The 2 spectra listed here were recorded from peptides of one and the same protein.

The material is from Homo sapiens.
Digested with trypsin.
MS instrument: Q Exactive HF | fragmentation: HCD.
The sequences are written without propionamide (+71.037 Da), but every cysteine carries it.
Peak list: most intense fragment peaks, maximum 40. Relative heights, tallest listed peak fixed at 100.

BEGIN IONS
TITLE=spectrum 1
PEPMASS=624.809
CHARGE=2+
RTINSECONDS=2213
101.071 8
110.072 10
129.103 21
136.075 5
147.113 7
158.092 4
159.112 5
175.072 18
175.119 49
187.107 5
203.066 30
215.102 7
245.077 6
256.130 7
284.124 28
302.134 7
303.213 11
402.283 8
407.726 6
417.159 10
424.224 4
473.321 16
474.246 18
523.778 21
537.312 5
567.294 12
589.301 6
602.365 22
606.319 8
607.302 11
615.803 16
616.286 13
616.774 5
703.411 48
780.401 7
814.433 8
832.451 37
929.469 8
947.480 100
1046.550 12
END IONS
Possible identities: {"DSVDETEAVKR": 0.99}
Labelled peaks: 947.480 -> y(8), 175.119 -> y(1), 703.411 -> y(6), 832.451 -> y(7), 203.066 -> b(2), 284.124 -> b(3)-H2O, 602.365 -> y(5), 523.778 -> y(9)²⁺, 474.246 -> y(8)²⁺, 175.072 -> a(2), 473.321 -> y(4), 615.803 -> precursor-H2O²⁺, 1046.550 -> y(9), 567.294 -> y(10)²⁺, 303.213 -> y(2), 417.159 -> b(4), 402.283 -> y(3), 814.433 -> y(7)-H2O, 929.469 -> y(8)-H2O, 302.134 -> b(3), 215.102 -> int. VD, 245.077 -> int. DE, 407.726 -> y(7)-H2O²⁺, 159.112 -> int. SV-CO, 187.107 -> int. SV, 158.092 -> y(1)-NH3

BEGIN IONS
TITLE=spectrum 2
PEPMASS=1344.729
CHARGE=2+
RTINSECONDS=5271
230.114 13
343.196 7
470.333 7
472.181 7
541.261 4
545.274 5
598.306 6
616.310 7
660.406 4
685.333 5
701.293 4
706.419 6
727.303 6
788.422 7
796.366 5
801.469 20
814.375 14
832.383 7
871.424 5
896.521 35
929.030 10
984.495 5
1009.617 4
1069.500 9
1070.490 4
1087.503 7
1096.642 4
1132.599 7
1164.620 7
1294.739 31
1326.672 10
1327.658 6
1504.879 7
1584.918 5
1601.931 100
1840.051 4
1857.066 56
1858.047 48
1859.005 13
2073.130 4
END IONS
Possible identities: {"TQLW(ox)ASEPGTPPLPTSLPSQNPILK": 0.90}
Labelled peaks: 1601.931 -> y(15), 1857.066 -> y(18), 896.521 -> y(8), 1294.739 -> y(12), 801.469 -> y(15)²⁺, 814.375 -> b(7)-H2O, 230.114 -> b(2), 929.030 -> y(18)²⁺, 1069.500 -> b(10)-H2O, 832.383 -> b(7), 1504.879 -> y(14), 470.333 -> y(4), 343.196 -> b(3), 1087.503 -> b(10), 1164.620 -> y(22)-H2O²⁺, 616.310 -> b(5), 598.306 -> b(5)-H2O, 685.333 -> b(6)-H2O, 545.274 -> b(4), 1584.918 -> y(15)-NH3, 1070.490 -> b(10)-NH3, 2073.130 -> y(20), 1096.642 -> y(10)

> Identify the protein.
Serrate RNA effector molecule homolog (SRRT, Q9BXP5).

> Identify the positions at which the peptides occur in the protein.
DSVDETEAVKR (161-171), TQLWASEPGTPPLPTSLPSQNPILK (535-559).

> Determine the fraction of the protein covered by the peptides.
36 of 876 residues; coverage 4%.